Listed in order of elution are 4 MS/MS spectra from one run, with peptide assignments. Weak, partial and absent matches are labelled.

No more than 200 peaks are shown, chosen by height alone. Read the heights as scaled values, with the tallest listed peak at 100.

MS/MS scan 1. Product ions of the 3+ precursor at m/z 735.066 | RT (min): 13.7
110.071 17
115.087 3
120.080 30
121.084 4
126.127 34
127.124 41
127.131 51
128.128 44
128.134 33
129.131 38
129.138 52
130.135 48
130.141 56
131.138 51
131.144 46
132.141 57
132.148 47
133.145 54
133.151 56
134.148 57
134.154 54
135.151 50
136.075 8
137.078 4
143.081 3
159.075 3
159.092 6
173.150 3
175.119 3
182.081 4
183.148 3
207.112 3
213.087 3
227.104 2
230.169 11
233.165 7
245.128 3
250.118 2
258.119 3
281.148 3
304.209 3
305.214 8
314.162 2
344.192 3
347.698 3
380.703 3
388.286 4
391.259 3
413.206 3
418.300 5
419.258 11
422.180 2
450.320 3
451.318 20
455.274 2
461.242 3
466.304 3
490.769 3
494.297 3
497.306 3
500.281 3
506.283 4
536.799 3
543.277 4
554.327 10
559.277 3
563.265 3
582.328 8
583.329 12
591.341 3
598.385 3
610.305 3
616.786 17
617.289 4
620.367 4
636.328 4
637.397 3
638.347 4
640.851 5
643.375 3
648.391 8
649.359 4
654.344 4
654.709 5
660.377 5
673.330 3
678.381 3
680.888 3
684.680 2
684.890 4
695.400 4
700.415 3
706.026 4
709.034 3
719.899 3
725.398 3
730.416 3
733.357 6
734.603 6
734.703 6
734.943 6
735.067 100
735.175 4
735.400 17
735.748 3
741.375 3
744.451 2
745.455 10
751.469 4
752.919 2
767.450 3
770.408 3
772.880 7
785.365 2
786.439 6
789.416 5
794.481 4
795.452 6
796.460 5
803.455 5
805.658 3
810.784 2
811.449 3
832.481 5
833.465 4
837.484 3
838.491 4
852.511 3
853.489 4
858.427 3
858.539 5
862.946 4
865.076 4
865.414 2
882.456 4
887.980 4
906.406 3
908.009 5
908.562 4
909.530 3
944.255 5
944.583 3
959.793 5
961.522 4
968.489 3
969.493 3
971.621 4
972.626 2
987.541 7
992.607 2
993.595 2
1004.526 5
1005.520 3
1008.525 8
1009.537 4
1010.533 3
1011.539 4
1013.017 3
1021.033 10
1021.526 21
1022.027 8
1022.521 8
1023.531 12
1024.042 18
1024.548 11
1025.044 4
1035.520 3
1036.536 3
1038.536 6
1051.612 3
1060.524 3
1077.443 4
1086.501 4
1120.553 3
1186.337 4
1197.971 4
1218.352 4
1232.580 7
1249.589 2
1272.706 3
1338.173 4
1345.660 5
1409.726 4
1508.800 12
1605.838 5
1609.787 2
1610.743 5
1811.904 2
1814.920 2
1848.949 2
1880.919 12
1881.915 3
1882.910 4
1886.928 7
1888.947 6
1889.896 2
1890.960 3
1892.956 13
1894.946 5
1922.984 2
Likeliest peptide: [+304.2071]-NYIVEDGDIIFFK[+304.2071] with a sodium ion in place of a proton (+21.982 Da); the site is not settled
How sure: 90%
Could also be: none found
Protein match: Obg-like ATPase 1 (OLA1, Q9NTK5); Taxon: Homo sapiens
Fragment matches: 451.318 is y1 +K[+304.2071]; 598.385 is y2 +F; 745.455 is y3 +F; 858.539 is y4 +I; 971.621 is y5 +I; 583.329 is y7^2+ +GD[+21.9819]; 640.851 is y8^2+ +D; 1409.726 is y9 +E; 1508.800 is y10 +V; 811.449 is y11^2+ +I; 419.258 is b1 +[+304.2071]-N; 582.328 is b2 +Y; 695.400 is b3 +I; 794.481 is b4 +V; 1038.536 is b6 +ED; 1232.580 is b8 +GD[+21.9819]; 1345.660 is b9 +I; 1605.838 is b11 +IF; 678.381 is b3-NH3; 1021.526 is b6-NH3; 391.259 is a1; 554.327 is a2; 735.067 is p^3+; 120.080 is immonium F; 136.075 is immonium Y; 305.214 is intact tag; 126.127 is tag reporter; 127.124 is tag reporter; 127.131 is tag reporter; 128.128 is tag reporter; 128.134 is tag reporter; 129.131 is tag reporter; 129.138 is tag reporter; 130.135 is tag reporter; 130.141 is tag reporter; 131.138 is tag reporter; 131.144 is tag reporter; 132.141 is tag reporter; 132.148 is tag reporter; 133.145 is tag reporter; 133.151 is tag reporter; 134.148 is tag reporter; 134.154 is tag reporter; 135.151 is tag reporter; 121.084 is immonium F isotope; 735.400 is p^3+ isotope; 972.626 is y5 isotope; 1022.521 is b6-NH3 isotope

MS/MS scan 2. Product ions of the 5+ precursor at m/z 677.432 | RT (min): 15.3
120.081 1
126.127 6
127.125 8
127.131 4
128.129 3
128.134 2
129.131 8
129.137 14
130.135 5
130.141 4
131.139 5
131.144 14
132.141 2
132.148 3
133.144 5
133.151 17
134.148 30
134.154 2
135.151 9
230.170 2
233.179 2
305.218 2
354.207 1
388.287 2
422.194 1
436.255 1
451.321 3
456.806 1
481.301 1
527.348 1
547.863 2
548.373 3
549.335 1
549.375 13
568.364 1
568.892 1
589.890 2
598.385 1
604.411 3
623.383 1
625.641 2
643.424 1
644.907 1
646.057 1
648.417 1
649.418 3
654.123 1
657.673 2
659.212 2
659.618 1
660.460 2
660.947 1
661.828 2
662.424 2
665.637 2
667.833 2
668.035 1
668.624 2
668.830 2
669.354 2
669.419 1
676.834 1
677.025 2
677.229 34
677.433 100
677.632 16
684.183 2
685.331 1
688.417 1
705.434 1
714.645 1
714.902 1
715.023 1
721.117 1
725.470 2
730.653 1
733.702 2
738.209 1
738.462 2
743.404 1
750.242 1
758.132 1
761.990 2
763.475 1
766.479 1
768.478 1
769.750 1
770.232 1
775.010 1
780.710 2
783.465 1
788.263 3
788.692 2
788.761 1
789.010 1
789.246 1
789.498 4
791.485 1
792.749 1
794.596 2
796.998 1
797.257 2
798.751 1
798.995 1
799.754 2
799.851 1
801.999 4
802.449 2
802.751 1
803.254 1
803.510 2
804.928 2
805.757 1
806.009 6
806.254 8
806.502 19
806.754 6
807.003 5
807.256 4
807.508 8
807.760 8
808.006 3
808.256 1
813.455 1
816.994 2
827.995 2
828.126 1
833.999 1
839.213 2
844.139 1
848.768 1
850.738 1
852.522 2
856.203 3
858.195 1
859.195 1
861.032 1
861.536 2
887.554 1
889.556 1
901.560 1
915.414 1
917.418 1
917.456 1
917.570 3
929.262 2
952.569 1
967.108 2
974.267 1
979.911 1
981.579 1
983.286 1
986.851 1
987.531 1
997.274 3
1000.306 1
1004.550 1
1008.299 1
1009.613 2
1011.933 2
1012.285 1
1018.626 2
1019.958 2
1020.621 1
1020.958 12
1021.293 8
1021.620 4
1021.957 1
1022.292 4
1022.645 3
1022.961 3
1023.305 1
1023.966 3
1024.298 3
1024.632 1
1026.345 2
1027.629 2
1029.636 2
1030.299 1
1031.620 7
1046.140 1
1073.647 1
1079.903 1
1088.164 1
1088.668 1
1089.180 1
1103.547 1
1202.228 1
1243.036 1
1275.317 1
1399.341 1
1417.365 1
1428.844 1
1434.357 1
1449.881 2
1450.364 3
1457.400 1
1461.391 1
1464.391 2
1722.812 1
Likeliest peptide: [+304.2071]-MLIK[+304.2071]LLEVLSGERLPK[+304.2071]PTK[+304.2071] as its M+1 isotope
How sure: 98%
Could also be: none found
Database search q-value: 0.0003; Protein match: Spectrin beta chain, non-erythrocytic 1 (SPTBN1, Q01082); Taxon: Homo sapiens
Fragment matches: 451.321 is y1 +K[+304.2071]; 649.418 is y3 +PT; 589.890 is y5^2+ +PK[+304.2071]; 789.010 is y8^2+ +ERL; 861.032 is y10^2+ +SG; 917.570 is y11^2+ +L; 967.108 is y12^2+ +V; 1031.620 is y13^2+ +E; 1088.164 is y14^2+ +L; 763.475 is y15^3+ +L; 436.255 is b1 +[+304.2071]-M; 549.335 is b2 +L; 662.424 is b3 +I; 547.863 is b4^2+ +K[+304.2071]; 604.411 is b5^2+ +L; 660.947 is b6^2+ +L; 725.470 is b7^2+ +E; 775.010 is b8^2+ +V; 1046.140 is b13^2+; 852.522 is y10-NH3^2+; 766.479 is b8-NH3^2+; 1457.400 is b18-H2O^2+; 677.229 is p^5+; 126.127 is tag reporter; 127.125 is tag reporter; 127.131 is tag reporter; 128.129 is tag reporter; 128.134 is tag reporter; 129.131 is tag reporter; 129.137 is tag reporter; 130.135 is tag reporter; 130.141 is tag reporter; 131.139 is tag reporter; 131.144 is tag reporter; 132.141 is tag reporter; 132.148 is tag reporter; 133.144 is tag reporter; 133.151 is tag reporter; 134.148 is tag reporter; 134.154 is tag reporter; 135.151 is tag reporter; 677.433 is p^5+ isotope; 677.632 is p^5+ 2nd isotope; 861.536 is y10^2+ isotope; 1088.668 is y14^2+ isotope

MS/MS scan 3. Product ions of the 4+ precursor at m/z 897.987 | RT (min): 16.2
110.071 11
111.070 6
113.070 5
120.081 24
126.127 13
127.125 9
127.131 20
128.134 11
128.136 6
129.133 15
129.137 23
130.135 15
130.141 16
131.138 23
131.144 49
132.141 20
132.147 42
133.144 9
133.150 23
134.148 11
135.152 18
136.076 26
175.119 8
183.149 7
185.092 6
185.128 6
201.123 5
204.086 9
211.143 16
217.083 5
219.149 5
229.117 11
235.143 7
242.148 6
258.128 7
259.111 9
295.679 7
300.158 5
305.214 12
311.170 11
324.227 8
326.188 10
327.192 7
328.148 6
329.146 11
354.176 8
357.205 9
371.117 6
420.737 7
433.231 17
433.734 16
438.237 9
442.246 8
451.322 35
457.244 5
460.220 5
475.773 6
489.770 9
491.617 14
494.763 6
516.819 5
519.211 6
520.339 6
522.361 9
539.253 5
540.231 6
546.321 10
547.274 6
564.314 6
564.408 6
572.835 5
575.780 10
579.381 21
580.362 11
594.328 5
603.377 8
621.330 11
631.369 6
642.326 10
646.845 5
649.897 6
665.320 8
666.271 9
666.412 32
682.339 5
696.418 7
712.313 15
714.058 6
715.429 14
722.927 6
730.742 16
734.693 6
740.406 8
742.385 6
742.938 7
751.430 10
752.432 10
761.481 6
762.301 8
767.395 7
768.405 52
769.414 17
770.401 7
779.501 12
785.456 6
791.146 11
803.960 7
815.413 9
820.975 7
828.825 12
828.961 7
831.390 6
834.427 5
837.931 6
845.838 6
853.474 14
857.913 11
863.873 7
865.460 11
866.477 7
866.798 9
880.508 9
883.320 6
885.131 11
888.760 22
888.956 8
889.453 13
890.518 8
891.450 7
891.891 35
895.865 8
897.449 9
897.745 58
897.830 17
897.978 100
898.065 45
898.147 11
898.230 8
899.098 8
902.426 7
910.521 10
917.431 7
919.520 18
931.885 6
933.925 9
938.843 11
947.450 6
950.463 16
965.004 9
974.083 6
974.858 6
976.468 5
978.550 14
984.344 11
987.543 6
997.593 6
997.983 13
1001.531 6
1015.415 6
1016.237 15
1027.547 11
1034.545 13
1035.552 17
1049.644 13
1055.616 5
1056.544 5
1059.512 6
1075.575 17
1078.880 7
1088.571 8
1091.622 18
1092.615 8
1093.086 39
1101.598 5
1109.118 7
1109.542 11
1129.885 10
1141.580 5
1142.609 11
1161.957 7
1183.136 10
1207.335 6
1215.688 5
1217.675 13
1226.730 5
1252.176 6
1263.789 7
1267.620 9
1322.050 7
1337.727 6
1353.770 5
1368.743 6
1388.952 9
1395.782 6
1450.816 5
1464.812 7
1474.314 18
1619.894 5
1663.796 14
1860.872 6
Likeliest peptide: [+304.2071]-QMGFPLIYVEAEQ[+0.9840]VEDDRLLRLSQK[+304.2071] as its M+2 isotope
How sure: 55%
Could also be: [+304.2071]-QMGFPLIYVEAEQVEDDRLLRLSQK[+304.2071] as its M+3 isotope 35%
Either deamidation, or the instrument picked a heavier isotope.
Protein match: Puromycin-sensitive aminopeptidase (NPEPPS, P55786); Taxon: Homo sapiens
Fragment matches for the first candidate: 451.322 is y1 +K[+304.2071]; 579.381 is y2 +Q; 666.412 is y3 +S; 779.501 is y4 +L; 564.314 is b2 +[+304.2071]-QM; 621.330 is b3 +G; 768.405 is b4 +F; 865.460 is b5 +P; 978.550 is b6 +L; 1091.622 is b7 +I; 1353.770 is b9 +YV; 761.481 is y4-H2O; 1464.812 is b10-H2O; 300.158 is int VEA; 324.227 is int PLI; 120.081 is immonium F; 136.076 is immonium Y; 305.214 is intact tag; 126.127 is tag reporter; 127.125 is tag reporter; 127.131 is tag reporter; 128.134 is tag reporter; 128.136 is tag reporter; 129.133 is tag reporter; 129.137 is tag reporter; 130.135 is tag reporter; 130.141 is tag reporter; 131.138 is tag reporter; 131.144 is tag reporter; 132.141 is tag reporter; 132.147 is tag reporter; 133.144 is tag reporter; 133.150 is tag reporter; 134.148 is tag reporter; 135.152 is tag reporter; 769.414 is b4 isotope

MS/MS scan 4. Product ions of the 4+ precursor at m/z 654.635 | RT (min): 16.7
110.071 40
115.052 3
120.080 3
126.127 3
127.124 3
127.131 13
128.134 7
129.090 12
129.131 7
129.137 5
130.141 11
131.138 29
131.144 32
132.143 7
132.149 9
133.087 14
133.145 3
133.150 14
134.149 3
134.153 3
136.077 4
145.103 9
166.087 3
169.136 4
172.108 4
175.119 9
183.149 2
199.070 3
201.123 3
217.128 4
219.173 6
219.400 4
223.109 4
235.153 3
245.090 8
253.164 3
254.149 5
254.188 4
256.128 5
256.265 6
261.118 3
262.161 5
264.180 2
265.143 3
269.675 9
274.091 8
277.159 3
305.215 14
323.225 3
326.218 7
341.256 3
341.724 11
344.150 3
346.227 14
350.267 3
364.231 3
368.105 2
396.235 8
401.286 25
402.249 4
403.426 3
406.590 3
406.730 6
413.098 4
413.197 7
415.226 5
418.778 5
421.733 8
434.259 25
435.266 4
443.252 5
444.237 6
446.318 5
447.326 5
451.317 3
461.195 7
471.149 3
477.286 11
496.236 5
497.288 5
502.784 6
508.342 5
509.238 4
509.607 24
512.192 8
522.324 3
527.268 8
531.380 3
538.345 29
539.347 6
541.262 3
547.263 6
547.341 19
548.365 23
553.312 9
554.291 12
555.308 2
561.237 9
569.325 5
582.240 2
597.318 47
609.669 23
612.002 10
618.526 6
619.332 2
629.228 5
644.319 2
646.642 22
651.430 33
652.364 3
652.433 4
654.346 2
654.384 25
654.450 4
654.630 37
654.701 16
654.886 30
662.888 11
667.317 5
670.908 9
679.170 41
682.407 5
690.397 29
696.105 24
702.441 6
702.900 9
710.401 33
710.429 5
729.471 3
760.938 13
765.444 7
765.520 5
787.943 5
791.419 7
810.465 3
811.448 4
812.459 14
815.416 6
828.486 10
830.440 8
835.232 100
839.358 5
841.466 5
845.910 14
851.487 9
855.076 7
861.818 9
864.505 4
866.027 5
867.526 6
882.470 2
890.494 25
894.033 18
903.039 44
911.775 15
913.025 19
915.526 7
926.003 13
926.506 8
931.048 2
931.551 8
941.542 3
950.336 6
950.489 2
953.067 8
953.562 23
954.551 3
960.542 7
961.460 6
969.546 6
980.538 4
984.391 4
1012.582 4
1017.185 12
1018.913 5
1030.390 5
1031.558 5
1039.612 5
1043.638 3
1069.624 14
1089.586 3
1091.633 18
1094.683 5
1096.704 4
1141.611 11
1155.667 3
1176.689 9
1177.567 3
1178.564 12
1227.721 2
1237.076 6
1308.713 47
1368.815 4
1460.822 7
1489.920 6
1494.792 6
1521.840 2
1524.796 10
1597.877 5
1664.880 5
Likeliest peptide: [+304.2071]-EYITPFIRPVMQALLHIIR as its M+1 isotope
How sure: 99%
Could also be: none found
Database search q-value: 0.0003; Protein match: Importin-7 (IPO7, O95373); Taxon: Homo sapiens
Fragment matches: 175.119 is y1 +R; 401.286 is y3 +II; 538.345 is y4 +H; 269.675 is y4^2+; 651.430 is y5 +L; 326.218 is y5^2+; 953.067 is y16^2+; 434.259 is b1 +[+304.2071]-E; 597.318 is b2 +Y; 710.401 is b3 +I; 811.448 is b4 +T; 662.888 is b8^2+; 760.938 is b10^2+ +PV; 890.494 is b12^2+ +MQ; 926.003 is b13^2+ +A; 1176.689 is y10-NH3; 894.033 is y15-NH3^2+; 702.900 is b9-NH3^2+; 1155.667 is b17-NH3^2+; 569.325 is a2; 682.407 is a3; 654.384 is p^4+; 364.231 is int LLH; 710.429 is int PFIRPV; 110.071 is immonium H; 120.080 is immonium F; 136.077 is immonium Y; 305.215 is intact tag; 126.127 is tag reporter; 127.124 is tag reporter; 127.131 is tag reporter; 128.134 is tag reporter; 129.131 is tag reporter; 129.137 is tag reporter; 130.141 is tag reporter; 131.138 is tag reporter; 131.144 is tag reporter; 132.143 is tag reporter; 132.149 is tag reporter; 133.145 is tag reporter; 133.150 is tag reporter; 134.149 is tag reporter; 134.153 is tag reporter; 435.266 is b1 isotope; 539.347 is y4 isotope; 652.433 is y5 isotope; 654.630 is p^4+ isotope; 654.886 is p^4+ 2nd isotope; 812.459 is b4 isotope; 926.506 is b13^2+ isotope; 953.562 is y16^2+ isotope

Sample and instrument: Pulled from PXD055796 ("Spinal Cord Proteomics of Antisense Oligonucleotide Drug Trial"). organism=Homo sapiens. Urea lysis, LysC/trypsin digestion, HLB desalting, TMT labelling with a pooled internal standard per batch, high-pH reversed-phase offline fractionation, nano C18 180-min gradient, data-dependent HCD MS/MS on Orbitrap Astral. Sample details: run type: fraction series; material: spinal cord tissue; extract: high-pH reversed-phase peptide fraction; fraction: 87. Enzymatic digestion was performed using trypsin. Fragmentation was carried out by HCD, with Orbitrap Astral as the instrument.